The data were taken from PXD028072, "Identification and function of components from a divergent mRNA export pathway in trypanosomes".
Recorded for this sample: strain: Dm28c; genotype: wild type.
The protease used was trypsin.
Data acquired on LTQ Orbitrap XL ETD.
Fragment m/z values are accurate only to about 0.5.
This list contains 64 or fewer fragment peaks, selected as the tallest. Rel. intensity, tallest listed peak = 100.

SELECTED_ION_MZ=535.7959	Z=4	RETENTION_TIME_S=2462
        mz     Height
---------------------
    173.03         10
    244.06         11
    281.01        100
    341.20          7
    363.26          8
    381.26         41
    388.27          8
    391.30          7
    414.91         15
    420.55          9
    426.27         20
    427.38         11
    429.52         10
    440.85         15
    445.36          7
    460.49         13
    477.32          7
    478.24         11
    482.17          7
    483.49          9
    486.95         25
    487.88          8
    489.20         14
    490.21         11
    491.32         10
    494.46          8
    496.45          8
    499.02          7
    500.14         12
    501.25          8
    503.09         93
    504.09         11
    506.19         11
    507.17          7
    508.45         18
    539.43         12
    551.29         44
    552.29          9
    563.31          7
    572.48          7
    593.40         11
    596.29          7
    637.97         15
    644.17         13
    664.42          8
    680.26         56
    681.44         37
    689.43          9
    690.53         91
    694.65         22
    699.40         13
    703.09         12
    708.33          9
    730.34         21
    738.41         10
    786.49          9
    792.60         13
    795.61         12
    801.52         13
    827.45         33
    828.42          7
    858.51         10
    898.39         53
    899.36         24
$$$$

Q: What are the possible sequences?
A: RGVIIGEENRPGTPIYNVR
Certainty: 0.99

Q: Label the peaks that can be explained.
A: 363.26 [b7²⁺], 381.26 [y6²⁺], 388.27 [y3], 426.27 [b4], 539.43 [b5], 551.29 [y4], 552.29 [y4 iso1], 572.48 [y15³⁺], 596.29 [b6], 644.17 [y11²⁺], 664.42 [y5], 690.53 [b13²⁺], 708.33 [y12²⁺ or b7-NH3], 795.61 [b15²⁺], 801.52 [y14²⁺]

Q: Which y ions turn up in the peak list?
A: y3, y4, y5, y6, y11, y14 and y15.

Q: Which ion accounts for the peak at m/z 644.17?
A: The signal at m/z 644.17 is annotated y11²⁺: the last 11 residues (NRPGTPIYNVR), charge 2+.